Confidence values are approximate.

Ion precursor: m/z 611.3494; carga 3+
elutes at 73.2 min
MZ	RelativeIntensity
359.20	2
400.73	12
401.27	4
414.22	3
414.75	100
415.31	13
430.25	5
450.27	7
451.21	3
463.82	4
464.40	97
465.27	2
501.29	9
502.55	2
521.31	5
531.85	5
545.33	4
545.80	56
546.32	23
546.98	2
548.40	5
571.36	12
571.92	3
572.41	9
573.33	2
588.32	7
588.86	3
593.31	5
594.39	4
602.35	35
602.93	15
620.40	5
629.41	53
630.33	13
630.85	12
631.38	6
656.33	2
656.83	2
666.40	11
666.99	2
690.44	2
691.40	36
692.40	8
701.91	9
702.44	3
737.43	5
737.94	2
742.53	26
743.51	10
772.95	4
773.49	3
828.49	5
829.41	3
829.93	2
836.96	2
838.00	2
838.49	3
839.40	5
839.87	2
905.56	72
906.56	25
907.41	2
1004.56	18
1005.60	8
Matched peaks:
  359.20 y3
  430.25 y4
  501.29 y5
  572.41 y6
  629.41 y7
  742.53 y8
  905.56 y9
  1004.56 y10
  571.36 y11^2
  656.33 y13^2
  521.31 b2
  620.40 b3
  691.40 b4
  828.49 b5
  414.75 b5^2
  464.40 b6^2
  545.80 b7^2
  630.85 b9^2
  666.40 b10^2
  701.91 b11^2
  737.43 b12^2
  772.95 b13^2
  602.35 b8^2 or b3-H2O
  573.33 y6+i
  630.33 y7+i
  692.40 b4+i
  743.51 y8+i
  906.56 y9+i
  1005.60 y10+i
Suggested sequence: [TMTpro]-SEVAHVYLGAAAALR, probability 99%
Modified residues: a TMTpro tag on the N-terminus
Chemical formula: C76[13C]7H135N21[15N]2O23
Calculated mass: 1831.0277 Da
Mass error: -0.7 ppm
Explained intensity: 80%
Protein: chorismate mutase (KY5_1659c, A0A291Q5B9)
Position in protein: 101-115

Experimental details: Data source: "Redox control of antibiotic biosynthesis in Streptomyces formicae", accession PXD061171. The specimen is from Streptomyces formicae. Sample conditions: material: whole-cell biomass; medium: SFM agar; time: 5 days growth. The digesting enzyme was trypsin. The fragmentation method was CID, and the measurements were made on Orbitrap Eclipse. Fragments were measured at unit resolution, so match them within 0.5 m/z.